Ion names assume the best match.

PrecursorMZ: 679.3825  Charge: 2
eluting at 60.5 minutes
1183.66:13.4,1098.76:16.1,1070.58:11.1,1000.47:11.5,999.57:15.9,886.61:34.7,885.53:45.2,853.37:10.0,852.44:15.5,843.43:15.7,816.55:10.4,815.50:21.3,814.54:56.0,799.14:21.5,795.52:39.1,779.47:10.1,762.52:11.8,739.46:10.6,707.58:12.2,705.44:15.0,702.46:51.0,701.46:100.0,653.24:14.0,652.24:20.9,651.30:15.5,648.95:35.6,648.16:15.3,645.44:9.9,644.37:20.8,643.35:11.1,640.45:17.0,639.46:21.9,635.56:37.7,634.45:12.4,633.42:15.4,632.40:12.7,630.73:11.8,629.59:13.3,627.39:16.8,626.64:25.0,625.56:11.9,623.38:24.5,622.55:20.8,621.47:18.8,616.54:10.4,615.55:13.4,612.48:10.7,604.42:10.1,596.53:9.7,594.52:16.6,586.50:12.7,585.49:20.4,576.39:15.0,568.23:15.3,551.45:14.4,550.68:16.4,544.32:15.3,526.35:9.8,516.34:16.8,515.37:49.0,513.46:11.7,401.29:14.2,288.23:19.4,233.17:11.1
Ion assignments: 288.23 (y2 +IR); 401.29 (y3 +L); 515.37 (y4 +N); 701.46 (y5 +W); 814.54 (y6 +I); 885.53 (y7 +A); 594.52 (y10^2 +SSQ); 544.32 (b6); 843.43 (b8 +IW); 1070.58 (b10 +NL); 1183.66 (b11 +I); 526.35 (b6-H2O); 639.46 (b7-H2O); 516.34 (y4 13C); 702.46 (y5 13C); 815.50 (y6 13C)
Likeliest peptide: VASSQAIWNLIR
Confidence: 99%
Mass error: -0.7 ppm
Intensity explained: 38%
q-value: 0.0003
Protein match: ABC transporter domain-containing protein (TCDM_04133, V5BRM7)
Measured neutral mass: 1356.750 Da

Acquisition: Source species: Trypanosoma cruzi Dm28c. Sample conditions: strain: Dm28c; genotype: wild type. The proteins had been digested by trypsin. The experiment used LTQ Orbitrap XL ETD as its mass spectrometer. Expect fragment mass errors of up to 0.5 m/z.